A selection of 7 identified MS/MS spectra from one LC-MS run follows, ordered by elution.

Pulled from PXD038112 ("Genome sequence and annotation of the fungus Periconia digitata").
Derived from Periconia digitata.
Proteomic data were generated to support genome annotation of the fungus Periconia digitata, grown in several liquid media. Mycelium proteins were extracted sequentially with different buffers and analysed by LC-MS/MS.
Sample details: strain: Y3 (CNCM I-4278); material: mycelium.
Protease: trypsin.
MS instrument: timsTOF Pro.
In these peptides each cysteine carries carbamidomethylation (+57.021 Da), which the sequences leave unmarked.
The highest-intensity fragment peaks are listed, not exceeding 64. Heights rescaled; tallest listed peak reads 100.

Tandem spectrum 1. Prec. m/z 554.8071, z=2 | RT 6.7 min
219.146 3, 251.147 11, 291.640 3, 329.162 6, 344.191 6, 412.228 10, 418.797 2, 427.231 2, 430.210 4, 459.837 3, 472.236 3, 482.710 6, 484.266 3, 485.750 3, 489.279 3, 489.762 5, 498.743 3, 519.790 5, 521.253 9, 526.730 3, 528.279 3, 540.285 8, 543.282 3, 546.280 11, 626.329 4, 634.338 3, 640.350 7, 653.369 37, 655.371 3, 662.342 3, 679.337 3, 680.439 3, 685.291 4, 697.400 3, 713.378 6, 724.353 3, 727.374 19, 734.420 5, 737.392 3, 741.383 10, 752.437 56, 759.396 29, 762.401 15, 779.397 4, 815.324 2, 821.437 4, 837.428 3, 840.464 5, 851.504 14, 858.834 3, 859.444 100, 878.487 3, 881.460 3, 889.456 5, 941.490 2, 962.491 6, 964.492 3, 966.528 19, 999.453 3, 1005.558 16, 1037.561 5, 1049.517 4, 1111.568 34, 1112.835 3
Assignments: 412.228 -> y4, 540.285 -> y5, 653.369 -> y6, 752.437 -> y7, 851.504 -> y8, 966.528 -> y9, 1037.561 -> y10, 962.491 -> b10
Shortlist:
- AADVVIQHGAK | 0.99
Chemical formula: C48H81N15O15
Monoisotopic mass: 1107.6037 Da
Bonds covered: 8 of 10
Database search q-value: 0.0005
Order not fixed by the main ion series: H8-A10

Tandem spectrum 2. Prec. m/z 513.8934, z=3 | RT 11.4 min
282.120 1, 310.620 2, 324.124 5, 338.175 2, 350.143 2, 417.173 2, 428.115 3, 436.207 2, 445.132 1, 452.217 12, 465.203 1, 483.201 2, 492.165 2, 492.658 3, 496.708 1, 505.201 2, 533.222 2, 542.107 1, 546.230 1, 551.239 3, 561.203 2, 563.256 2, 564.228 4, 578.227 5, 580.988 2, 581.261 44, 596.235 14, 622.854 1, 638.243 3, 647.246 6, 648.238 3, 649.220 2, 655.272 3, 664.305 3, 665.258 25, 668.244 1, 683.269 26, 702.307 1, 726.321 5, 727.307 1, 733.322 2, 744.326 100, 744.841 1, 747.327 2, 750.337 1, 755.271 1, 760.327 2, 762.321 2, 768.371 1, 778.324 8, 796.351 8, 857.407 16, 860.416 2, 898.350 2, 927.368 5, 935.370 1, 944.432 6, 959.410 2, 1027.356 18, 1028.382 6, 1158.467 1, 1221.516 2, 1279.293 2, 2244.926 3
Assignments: 338.175 -> y2, 452.217 -> y3, 581.261 -> y4, 744.326 -> y5, 857.407 -> y6, 944.432 -> y7, 596.235 -> b5, 683.269 -> b6, 796.351 -> b7, 959.410 -> b8, 563.256 -> y4-18, 564.228 -> y4-17, 726.321 -> y5-18, 727.307 -> y5-17, 350.143 -> b3-18, 578.227 -> b5-18, 665.258 -> b6-18, 655.272 -> a6
Shortlist:
- EHTNNSLYENYR | 0.90
Chemical formula: C65H94N20O24
Monoisotopic mass: 1538.6750 Da
Bonds covered: 6 of 11
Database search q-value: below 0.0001
Order not fixed by the main ion series: E1-N5, Y11-R12

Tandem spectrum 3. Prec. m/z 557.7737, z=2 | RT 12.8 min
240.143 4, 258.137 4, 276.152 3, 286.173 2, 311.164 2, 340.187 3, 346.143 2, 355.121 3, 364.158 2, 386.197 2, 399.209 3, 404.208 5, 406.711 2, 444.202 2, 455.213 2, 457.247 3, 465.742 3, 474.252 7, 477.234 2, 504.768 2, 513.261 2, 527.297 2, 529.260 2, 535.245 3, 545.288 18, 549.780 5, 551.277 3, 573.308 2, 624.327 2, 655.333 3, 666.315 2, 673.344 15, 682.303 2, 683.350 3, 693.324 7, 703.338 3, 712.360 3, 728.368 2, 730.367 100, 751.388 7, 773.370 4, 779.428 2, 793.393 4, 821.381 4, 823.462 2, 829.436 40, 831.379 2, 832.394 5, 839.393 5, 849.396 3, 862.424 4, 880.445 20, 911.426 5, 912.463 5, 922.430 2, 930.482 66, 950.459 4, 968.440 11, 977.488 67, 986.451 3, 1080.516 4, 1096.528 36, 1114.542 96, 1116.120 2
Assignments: 276.152 -> y2, 404.208 -> y3, 551.277 -> y4, 751.388 -> y6, 880.445 -> y7, 977.488 -> y8, 364.158 -> b3, 477.234 -> b4, 839.393 -> b7, 968.440 -> b8, 386.197 -> y3-18, 862.424 -> y7-18, 346.143 -> b3-18, 693.324 -> b6-18, 821.381 -> b7-18, 1114.542 -> precursor
Shortlist:
- HPELSFQEK | 0.99
Chemical formula: C50H75N13O16
Monoisotopic mass: 1113.5455 Da
Bonds covered: 8 of 8
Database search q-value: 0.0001
Order not fixed by the main ion series: none
Likely interfering peptide: AITVGQAPTEK, 2+, precursor 557.80. Ions: 286.173 -> b3, 474.252 -> y4, 545.288 -> y5, 673.344 -> y6, 730.367 -> y7, 829.436 -> y8, 930.482 -> y9

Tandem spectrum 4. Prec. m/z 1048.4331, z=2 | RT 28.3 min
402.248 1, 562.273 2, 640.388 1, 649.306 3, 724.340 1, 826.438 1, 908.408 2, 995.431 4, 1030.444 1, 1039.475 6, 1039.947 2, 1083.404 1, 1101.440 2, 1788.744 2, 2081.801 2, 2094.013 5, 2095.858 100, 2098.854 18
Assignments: 402.248 -> y3, 562.273 -> y4, 649.306 -> y5, 908.408 -> y7, 995.431 -> y8, 1788.744 -> y15, 1101.440 -> b9, 1083.404 -> b9-18, 2095.858 -> precursor
Shortlist:
- CFFDQNSTTSCVSCLNR | 0.90
Chemical formula: C84H130N26O31S3
Monoisotopic mass: 2094.8557 Da
Bonds covered: 6 of 16
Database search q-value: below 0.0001
Order not fixed by the main ion series: C1-F2, F3-T9, C11-V12, L15-R17

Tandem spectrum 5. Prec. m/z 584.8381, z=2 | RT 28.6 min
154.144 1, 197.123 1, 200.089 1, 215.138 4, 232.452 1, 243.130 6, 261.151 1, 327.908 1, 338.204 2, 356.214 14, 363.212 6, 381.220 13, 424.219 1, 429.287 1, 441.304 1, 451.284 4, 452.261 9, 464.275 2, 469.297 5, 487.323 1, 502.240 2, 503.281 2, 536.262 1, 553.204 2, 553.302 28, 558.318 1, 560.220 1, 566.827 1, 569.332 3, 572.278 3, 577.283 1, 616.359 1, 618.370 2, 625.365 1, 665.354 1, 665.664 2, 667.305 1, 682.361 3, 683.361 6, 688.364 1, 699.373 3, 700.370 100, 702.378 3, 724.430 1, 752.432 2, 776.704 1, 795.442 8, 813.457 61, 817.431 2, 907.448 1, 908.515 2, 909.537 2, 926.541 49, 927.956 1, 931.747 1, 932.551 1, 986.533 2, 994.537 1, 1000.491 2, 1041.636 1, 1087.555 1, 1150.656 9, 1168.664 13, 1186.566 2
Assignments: 381.220 -> y3, 452.261 -> y4, 553.302 -> y5, 700.370 -> y6, 813.457 -> y7, 926.541 -> y8, 243.130 -> b2, 356.214 -> b3, 469.297 -> b4, 616.359 -> b5, 363.212 -> y3-18, 682.361 -> y6-18, 795.442 -> y7-18, 908.515 -> y8-18, 338.204 -> b3-18, 451.284 -> b4-18, 215.138 -> a2, 441.304 -> a4, 1168.664 -> precursor, 487.323 -> internal LLLF
Shortlist:
- ELLLFTAPHK | 0.99
Chemical formula: C56H89N13O14
Monoisotopic mass: 1167.6652 Da
Bonds covered: 6 of 9
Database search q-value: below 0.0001
Order not fixed by the main ion series: E1-L2, P8-K10

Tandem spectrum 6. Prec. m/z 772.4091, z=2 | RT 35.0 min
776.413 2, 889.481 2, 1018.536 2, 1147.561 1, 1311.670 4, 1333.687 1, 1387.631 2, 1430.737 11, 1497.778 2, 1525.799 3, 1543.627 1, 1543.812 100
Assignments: 776.413 -> y8, 1018.536 -> y10, 1333.687 -> y13, 1430.737 -> y14, 1543.812 -> precursor
Shortlist:
- LPSVEELDGVLGTSK | 0.90
Chemical formula: C67H114N16O25
Monoisotopic mass: 1542.8141 Da
Bonds covered: 4 of 14
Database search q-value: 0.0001
Order not fixed by the main ion series: S3-E5, E6-L7, D8-K15

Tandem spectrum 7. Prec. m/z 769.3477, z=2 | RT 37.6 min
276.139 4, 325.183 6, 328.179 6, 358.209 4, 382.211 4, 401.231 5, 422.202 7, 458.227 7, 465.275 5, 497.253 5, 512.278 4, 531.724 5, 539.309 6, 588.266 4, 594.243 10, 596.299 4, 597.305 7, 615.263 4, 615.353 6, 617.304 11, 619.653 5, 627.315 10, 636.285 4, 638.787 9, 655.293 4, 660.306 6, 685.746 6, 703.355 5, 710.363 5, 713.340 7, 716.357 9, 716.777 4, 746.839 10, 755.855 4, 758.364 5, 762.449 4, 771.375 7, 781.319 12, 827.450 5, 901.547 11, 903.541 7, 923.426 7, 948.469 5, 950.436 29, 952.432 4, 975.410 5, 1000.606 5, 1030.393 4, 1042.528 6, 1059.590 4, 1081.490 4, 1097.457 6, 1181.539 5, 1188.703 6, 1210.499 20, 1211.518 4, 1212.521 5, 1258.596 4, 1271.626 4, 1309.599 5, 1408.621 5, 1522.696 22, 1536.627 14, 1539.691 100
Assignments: 594.243 -> y5, 950.436 -> y8, 1081.490 -> y9, 1210.499 -> y10, 1309.599 -> y11, 655.293 -> y11(2+), 328.179 -> b3, 588.266 -> b5, 758.364 -> b7
Shortlist:
- DLVEMGLWSDNMK | 0.90
Chemical formula: C66H104N16O22S2
Monoisotopic mass: 1536.6953 Da
Bonds covered: 6 of 12
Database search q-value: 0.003
Order not fixed by the main ion series: D1-L2, G6-L7, S9-K13